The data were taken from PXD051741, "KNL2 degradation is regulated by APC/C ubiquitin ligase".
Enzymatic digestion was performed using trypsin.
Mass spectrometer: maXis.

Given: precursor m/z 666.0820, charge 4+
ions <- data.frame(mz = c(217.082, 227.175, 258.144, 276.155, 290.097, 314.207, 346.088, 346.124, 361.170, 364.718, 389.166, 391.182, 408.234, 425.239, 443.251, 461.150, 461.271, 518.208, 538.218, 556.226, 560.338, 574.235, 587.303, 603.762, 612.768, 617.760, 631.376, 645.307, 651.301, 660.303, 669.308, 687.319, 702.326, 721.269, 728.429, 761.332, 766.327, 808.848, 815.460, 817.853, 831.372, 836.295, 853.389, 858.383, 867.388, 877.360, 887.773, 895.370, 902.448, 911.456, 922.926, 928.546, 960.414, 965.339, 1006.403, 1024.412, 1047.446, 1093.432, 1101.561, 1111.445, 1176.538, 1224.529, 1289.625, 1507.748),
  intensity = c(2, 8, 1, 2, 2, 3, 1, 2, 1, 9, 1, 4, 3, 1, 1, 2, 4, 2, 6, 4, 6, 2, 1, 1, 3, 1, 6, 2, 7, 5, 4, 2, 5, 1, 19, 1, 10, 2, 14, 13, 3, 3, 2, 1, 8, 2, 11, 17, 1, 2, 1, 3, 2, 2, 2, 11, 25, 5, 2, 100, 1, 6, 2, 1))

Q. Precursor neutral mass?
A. Neutral mass = 4 × (m/z − 1.00728) = 2660.299 Da.

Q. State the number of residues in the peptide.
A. Residues: 26.

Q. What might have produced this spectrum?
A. SSDVEKDKSEAIDN[+0.9840]DVISPAVGSGIK [0.95]

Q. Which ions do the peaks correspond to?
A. 728.429: y8 | 815.460: y9 | 817.853: b15^2+ | 887.773: parent^3+ | 364.718: y8^2+ | 867.388: b16^2+ | 631.376: y7 | 560.338: y6 | 461.271: y5 | 408.234: y9^2+ | 928.546: y10 | 290.097: b3 | 1289.625: b12 | 808.848: b15-H2O^2+ | 518.208: b5 | 761.332: b7 | 1176.538: b11 | 389.166: b4 | 346.088: int(DN[+0.9840]D) | 858.383: b16-H2O^2+ | 258.144: int(SGI) | 361.170: a4

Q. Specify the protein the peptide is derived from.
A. Kinetochore-associated protein KNL-2 homolog (KNL2, F4KCE9), residues 267 to 292 (not unique: other genes encoding it, 3).

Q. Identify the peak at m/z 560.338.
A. It is y6 at m/z 560.338: the last 6 residues (VGSGIK), charge 1+.

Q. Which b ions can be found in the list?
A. b3, b4, b5, b7, b11, b12, b15 and b16.